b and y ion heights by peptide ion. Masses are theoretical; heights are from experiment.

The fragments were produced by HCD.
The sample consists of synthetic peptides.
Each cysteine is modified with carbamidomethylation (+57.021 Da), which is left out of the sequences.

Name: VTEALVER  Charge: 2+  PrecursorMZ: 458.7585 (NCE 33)
175.1190 270 y1
201.1234 230 b2
258.6606 20 y4^2
304.1616 120 y2
330.1660 20 b3
401.2031 20 b4
403.2299 260 y3
514.2871 10 b5
516.3140 320 y4
587.3511 699 y5
716.3937 999 y6
817.4414 549 y7

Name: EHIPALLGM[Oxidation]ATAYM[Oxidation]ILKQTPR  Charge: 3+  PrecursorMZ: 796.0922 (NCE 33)
175.1190 60 y1
267.1088 999 b2
272.1717 70 y2
373.2194 60 y3
380.1928 769 b3
501.2780 90 y4
548.2827 10 b5
583.3235 10 y9^2
629.3729 120 y5
661.3668 40 b6
742.4570 90 y6
774.4509 10 b7
778.4022 30 y13^2
806.9129 50 y14^2
831.4723 90 b8
863.4550 50 y15^2
919.9970 50 y16^2
955.5156 10 y17^2
1002.5765 40 y8
1004.0419 270 y18^2
1060.5840 30 y19^2
1165.6398 50 y9
1236.6769 30 y10
1337.7246 50 y11
1408.7617 40 y12
1612.8186 10 y14

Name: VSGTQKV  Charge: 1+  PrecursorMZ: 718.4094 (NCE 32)
187.1077 280 b2
244.1292 130 b3
246.1812 969 y2
345.1768 440 b4
374.2398 410 y3
473.2354 659 b5
475.2875 230 y4
532.3090 430 y5
601.3304 579 b6
619.3409 999 y6

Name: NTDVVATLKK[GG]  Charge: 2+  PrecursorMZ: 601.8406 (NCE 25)
216.0979 450 b2
261.1557 120 y1
331.1248 340 b3
389.2507 120 y2
430.1932 529 b4
502.3347 110 y3
529.2617 230 b5
544.8192 100 y9^2
600.2988 90 b6
603.3824 340 y4
674.4196 789 y5
701.3464 30 b7
773.4880 999 y6
814.4305 20 b8
872.5564 230 y7
987.5833 440 y8
1088.6310 20 y9

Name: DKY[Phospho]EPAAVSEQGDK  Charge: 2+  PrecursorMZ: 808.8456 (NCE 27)
147.1128 80 y1
244.1292 150 b2
262.1397 30 y2
319.1612 120 y3
447.2198 130 y4
487.1588 290 b3
501.2485 20 y10^2
576.2624 70 y5
616.2014 639 b4
663.2944 519 y6
713.2542 40 b5
751.3322 300 y13^2
762.3629 270 y7
784.2913 150 b6
833.4000 250 y8
855.3284 160 b7
904.4371 80 y9
954.3969 260 b8
1001.4898 999 y10
1041.4288 30 b9
1130.5323 210 y11
1170.4714 50 b10
1298.5300 40 b11
1355.5515 20 b12
1373.5620 220 y12
1470.5785 50 b13

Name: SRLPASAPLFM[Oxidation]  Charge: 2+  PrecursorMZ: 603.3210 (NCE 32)
166.0532 909 y1
244.1404 60 b2
313.1216 999 y2
342.1954 80 b7^2
357.2245 70 b3
390.7218 200 b8^2
426.2057 40 y3
447.2638 20 b9^2
523.2585 470 y4
525.3143 60 b5
612.3464 130 b6
683.3835 859 b7
780.4363 40 b8
849.4175 10 y8
893.5203 849 b9
1040.5887 340 b10

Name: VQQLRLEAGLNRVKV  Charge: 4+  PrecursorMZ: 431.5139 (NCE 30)
118.0863 159 y1
173.1284 16 y3^2
228.1343 238 b2
246.1812 95 y2
308.2005 32 y5^2
345.2496 16 y3
356.1928 32 b3
364.7425 48 y6^2
393.2532 111 y7^2
418.9262 63 y11^3
428.7718 174 y8^2
456.6209 143 y12^3
469.2769 16 b4
499.3071 602 y13^3
501.3507 32 y4
535.9897 999 b14^3
541.9933 270 y14^3
549.8351 32 y10^2
615.3937 270 y5
625.3780 16 b5
627.8857 79 y11^2
684.4277 222 y12^2
728.4777 79 y6
748.4570 79 y13^2
785.4992 174 y7
812.4863 16 y14^2
856.5363 111 y8

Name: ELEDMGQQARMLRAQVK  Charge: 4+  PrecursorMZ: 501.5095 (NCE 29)
147.1128 60 y1
243.1339 60 b2
358.2184 10 y9^3
400.9046 30 y10^3
443.5908 80 y11^3
462.5980 989 y12^3
506.2781 599 y13^3
536.8240 30 y9^2
544.6205 999 y14^3
587.6346 609 y15^3
600.8533 80 y10^2
625.3293 40 y16^3
664.8826 60 y11^2
693.3934 400 y12^2
758.9136 140 y13^2
816.4271 70 y14^2

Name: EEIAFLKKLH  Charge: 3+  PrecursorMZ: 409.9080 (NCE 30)
156.0768 300 y1
259.0925 30 b2
263.1790 20 y4^2
269.1608 90 y2
319.7210 190 y5^2
393.2552 430 y6^2
397.2558 130 y3
428.7738 999 y7^2
485.3158 320 y8^2
525.3508 250 y4
549.8372 20 y9^2
638.4348 240 y5
785.5032 70 y6
856.5403 50 y7

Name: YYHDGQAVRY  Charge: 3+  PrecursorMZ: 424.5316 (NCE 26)
182.0812 70 y1
290.1135 50 b4^2
327.1339 230 b2
338.1823 250 y2
437.2507 579 y3
464.1928 60 b3
473.2305 280 y8^2
508.2878 999 y4
545.7569 50 b9^2
554.7621 340 y9^2
579.2198 80 b4
636.2413 130 b5
636.3464 60 y5
693.3679 160 y6
764.2998 140 b6
808.3948 320 y7
835.3369 60 b7

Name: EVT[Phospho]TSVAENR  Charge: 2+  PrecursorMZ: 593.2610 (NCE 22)
229.1183 210 b2
289.1619 250 y2
410.1323 50 b3
418.2045 330 y3
489.2416 999 y4
511.1800 70 b4
588.3100 649 y5
675.3420 739 y6
776.3897 270 y7
957.4037 360 y8

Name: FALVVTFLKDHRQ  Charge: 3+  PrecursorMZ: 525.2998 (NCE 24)
147.0764 50 y1
219.1128 360 b2
332.1969 110 b3
431.2653 30 b4
440.2365 60 y3
472.2591 20 y7^2
522.7829 70 y8^2
555.2634 20 y4
572.3171 370 y9^2
621.8513 420 y10^2
678.3933 999 y11^2
683.3583 20 y5
713.9119 290 y12^2
714.4115 230 b12^2